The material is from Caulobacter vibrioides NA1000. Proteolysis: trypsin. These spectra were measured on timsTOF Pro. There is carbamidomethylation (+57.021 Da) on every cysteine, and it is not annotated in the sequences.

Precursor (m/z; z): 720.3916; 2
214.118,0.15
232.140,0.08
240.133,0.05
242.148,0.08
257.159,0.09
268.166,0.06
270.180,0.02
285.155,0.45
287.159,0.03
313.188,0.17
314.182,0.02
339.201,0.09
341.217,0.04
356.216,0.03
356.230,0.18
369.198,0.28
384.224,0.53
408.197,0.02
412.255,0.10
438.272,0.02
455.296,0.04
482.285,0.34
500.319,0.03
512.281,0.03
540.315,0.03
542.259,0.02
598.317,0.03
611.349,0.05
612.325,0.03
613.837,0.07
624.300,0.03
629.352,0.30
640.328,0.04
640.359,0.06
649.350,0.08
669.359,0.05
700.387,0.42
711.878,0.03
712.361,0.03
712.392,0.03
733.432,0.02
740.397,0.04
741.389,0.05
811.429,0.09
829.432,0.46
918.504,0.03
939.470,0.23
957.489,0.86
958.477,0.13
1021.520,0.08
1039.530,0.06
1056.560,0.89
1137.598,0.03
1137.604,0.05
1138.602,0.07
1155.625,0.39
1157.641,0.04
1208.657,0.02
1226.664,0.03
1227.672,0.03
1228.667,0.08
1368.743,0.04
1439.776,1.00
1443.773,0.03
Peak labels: y2 +GR = 232.140, y3 +H = 369.198, y4 +L = 482.285, y5 +F = 629.352, y6 +A = 700.387, y7 +E = 829.432, y8 +Q = 957.489, y9 +V = 1056.560, y10 +V = 1155.625, y11 +A = 1226.664, y11++ = 613.837, y12++ +A = 649.350, y13 +A = 1368.743, b3 +AAA = 214.118, b4 +A = 285.155, b5 +V = 384.224, b7 +VQ = 611.349, b8 +E = 740.397, b9 +A = 811.429, b12 +FLH = 1208.657, y5-NH3 = 612.325, y8-H2O = 939.470, y9-NH3 = 1039.530, y10-H2O = 1137.604, y10-NH3 = 1138.602, a4 = 257.159, a5 = 356.230, precursor-NH3++ = 711.878, precursor = 1439.776, internal AAV = 242.148, internal AVV = 270.180, internal AAAV = 313.188, internal AAVV = 341.217, y11 M+1 = 1227.672
Likeliest peptide: AAAAVVQEAFLHGR, 0.99
Calculated mass: 1438.7681 Da
Precursor error: +0.4 ppm
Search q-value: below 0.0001
Protein: 3-isopropylmalate dehydratase large subunit (leuC, B8GY66)
Taxon: Caulobacter vibrioides
Measured neutral mass: 1438.769 Da
Order taken from the database: G13-R14